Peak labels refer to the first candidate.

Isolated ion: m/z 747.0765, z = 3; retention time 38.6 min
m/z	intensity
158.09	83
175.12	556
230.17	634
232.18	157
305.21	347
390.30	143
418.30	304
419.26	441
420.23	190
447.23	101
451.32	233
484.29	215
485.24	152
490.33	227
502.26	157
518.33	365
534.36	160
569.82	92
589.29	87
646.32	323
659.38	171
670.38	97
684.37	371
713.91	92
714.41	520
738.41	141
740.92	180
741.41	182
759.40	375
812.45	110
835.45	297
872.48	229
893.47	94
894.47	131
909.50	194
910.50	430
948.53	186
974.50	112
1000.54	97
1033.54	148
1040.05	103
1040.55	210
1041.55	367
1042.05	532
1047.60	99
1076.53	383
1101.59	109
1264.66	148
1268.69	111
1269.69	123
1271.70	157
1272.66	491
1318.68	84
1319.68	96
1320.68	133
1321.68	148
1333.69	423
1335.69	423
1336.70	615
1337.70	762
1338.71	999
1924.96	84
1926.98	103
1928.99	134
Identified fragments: y1-NH3+ = 158.09, y1+ = 175.12, whole tag = 305.21, b3++ = 484.29, y4-NH3+ = 485.24, y4+ = 502.26, b5++ = 569.82, y5+ = 589.29, y6+ = 646.32, b7++ = 684.37, b8++ = 740.92, p-NH3+++ = 741.41, y7+ = 759.40, y8+ = 872.48, b12-NH3++ = 909.50, y14++ = 910.50, y9+ = 1000.54, y10+ = 1101.59, y12+ = 1272.66
Sequence: (tmtpro)-DK(tmtpro)DGNTQILGSPTER
Est. probability: 0.99
Chemical formula: C82[13C]14H161N23[15N]4O33 | Monoisotopic mass: 2238.2101 Da | Mass error: -1.1 ppm | Bonds covered: 10 of 14 | Neutral mass: 2238.208 Da | Residues whose order the peaks leave open: K2-D3, G4-N5, P12-E14

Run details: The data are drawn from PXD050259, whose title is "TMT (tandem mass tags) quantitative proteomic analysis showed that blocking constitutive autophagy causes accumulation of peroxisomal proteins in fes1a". The sample derives from Arabidopsis thaliana. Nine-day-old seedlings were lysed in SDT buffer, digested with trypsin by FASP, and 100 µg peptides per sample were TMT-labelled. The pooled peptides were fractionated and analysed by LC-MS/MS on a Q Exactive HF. The sample: material: seedlings; medium: MS solid medium. For digestion, trypsin was used. Mass spectrometer: Q Exactive HF. Fragmentation method: HCD.